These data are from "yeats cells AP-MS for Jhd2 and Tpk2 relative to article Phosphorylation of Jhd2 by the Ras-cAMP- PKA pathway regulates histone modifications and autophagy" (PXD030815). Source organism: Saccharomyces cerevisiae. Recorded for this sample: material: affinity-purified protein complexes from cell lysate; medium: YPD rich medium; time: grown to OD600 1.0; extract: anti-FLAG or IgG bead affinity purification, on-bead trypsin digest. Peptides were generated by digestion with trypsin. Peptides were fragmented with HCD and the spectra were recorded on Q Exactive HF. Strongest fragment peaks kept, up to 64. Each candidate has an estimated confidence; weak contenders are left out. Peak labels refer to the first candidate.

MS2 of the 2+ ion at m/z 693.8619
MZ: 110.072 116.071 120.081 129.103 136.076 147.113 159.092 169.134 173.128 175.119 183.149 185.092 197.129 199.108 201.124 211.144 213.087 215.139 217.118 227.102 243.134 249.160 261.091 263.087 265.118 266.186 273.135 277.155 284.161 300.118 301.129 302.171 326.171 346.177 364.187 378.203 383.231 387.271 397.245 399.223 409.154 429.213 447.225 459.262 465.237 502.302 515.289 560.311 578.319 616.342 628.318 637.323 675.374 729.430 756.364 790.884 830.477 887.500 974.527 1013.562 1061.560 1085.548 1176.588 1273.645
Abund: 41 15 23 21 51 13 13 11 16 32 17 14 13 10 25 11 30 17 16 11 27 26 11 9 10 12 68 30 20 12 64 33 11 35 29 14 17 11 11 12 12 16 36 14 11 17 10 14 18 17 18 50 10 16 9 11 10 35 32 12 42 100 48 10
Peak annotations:
175.12 y_1
183.15 a_2
211.14 b_2
300.12 internal-PDS
326.17 b_3
387.27 y_3
502.30 y_4
616.34 y_5
628.32 y_12-H2O^2
637.32 y_12^2
729.43 y_6
830.48 y_7
887.50 y_8
974.53 y_9
1061.56 y_10
1176.59 y_11
1273.65 y_12
Shortlist: {"LPDSSGTINDVLR": "almost certain, 99%"}
Formula: C58H99N17O22 | Error: -4.2 ppm | Matched intensity: 27% | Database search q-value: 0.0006 | From protein: Fructose-1,6-bisphosphatase (FBP1, P09201) | Cleavage: one end was not made by the enzyme | Order not fixed by the main ion series: V11-L12